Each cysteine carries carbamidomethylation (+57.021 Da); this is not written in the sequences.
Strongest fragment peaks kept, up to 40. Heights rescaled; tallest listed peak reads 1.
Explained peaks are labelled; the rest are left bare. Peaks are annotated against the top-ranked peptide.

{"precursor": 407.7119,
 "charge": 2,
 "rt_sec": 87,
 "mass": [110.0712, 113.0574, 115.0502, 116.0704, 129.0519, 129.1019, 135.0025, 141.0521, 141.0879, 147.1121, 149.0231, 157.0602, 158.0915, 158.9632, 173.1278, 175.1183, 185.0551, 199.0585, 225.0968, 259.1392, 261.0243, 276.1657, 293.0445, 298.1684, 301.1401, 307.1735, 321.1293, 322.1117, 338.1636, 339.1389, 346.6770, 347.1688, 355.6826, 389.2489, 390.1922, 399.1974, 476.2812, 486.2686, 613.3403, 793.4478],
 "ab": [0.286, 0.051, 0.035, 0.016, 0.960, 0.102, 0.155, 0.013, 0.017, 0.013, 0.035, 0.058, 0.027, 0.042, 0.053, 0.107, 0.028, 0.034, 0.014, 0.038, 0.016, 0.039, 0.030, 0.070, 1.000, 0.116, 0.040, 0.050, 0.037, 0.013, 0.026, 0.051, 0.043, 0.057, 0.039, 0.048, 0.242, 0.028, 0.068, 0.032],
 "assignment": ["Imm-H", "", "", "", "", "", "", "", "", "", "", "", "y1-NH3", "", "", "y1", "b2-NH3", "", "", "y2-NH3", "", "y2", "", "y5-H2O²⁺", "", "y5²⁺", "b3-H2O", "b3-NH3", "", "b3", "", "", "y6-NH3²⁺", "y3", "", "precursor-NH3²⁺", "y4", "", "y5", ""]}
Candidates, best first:
1. SNHSLTR - 99%
Precursor mass error: -0.1 ppm
Protein: NACHT, LRR and PYD domains-containing protein 3 (Nlrp3, Q8R4B8)
Residues: 850-856
Taxon: Mus musculus
Neutral mass: 813.409 Da
Cleavage: one end was not made by the enzyme

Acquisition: Taxonomy: Mus musculus. Digestion enzyme: trypsin. Measured on Q Exactive HF (HCD).